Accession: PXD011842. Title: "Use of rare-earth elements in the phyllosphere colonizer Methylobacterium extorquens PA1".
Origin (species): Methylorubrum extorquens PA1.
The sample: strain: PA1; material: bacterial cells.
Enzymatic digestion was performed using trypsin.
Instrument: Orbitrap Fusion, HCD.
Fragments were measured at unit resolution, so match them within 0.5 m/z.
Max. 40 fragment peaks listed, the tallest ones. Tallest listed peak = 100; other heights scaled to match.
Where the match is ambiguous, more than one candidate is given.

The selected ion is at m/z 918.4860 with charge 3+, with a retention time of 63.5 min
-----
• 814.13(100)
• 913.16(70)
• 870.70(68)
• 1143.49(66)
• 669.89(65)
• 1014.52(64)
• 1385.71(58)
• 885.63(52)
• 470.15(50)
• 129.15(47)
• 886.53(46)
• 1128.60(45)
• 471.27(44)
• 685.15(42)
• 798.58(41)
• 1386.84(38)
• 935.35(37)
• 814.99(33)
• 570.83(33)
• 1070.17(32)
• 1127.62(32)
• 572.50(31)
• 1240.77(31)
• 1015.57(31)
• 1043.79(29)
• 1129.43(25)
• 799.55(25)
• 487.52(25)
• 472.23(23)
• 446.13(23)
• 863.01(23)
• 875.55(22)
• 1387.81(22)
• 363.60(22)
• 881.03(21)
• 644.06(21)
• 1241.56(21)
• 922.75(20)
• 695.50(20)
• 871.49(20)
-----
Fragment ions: b15^2+ = 814.13 | b16^2+ = 870.70 | y9 = 1014.52 | b13 = 1385.71 | y8 = 885.63 | y4 = 470.15 | y12^2+ = 685.15 | y7 = 798.58 | b13 isotope = 1386.84 | b17^2+ = 935.35 | y10 = 1127.62 | y11 = 1240.77 | y9 isotope = 1015.57 | y7 isotope = 799.55 | y24^3+ = 881.03 | b12^2+ = 644.06
Proposed sequence: LTSQADARQDEAVKILESEAQPVVR 90%
Formula: C116H197N35O42
Source protein: Transaldolase (tal, A0AAX3WE21)
Residues: 688-712
Precursor neutral mass: 2752.436 Da
Order taken from the database: T2-A12, E19-Q21, P22-R25